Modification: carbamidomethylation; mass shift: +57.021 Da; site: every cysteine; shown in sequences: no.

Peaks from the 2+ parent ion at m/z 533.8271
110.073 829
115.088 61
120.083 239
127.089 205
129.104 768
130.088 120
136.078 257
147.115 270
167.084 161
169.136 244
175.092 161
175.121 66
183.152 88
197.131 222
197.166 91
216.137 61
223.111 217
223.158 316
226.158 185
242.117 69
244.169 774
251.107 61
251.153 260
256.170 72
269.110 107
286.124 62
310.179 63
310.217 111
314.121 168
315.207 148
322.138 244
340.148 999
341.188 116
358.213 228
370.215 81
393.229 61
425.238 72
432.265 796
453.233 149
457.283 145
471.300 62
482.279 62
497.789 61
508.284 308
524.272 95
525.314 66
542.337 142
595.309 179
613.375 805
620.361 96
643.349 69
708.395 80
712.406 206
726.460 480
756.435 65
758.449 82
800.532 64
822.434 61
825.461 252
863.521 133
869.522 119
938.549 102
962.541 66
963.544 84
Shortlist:
- KIGFIPTYK (90%)
Modifications: none
Matched intensity: 20%
Species: Carnobacterium divergens
Precursor neutral mass: 1065.640 Da
Marked peaks: immonium F (120.083) | y1-H2O (129.104) | y1-NH3 (130.088) | immonium Y (136.078) | y1 (147.115) | y2 (310.179) | y4 (508.284) | parent-NH3²⁺ (525.314) | b5-NH3 (542.337) | y7 (825.461) | y8 (938.549)

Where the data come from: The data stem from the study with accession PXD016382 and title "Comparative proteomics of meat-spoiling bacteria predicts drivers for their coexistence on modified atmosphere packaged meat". Experimental condition: material: bacterial cells; medium: meat simulation medium; time: exponential growth phase. Cleaved with trypsin. Acquisition: HCD on Q Exactive HF-X.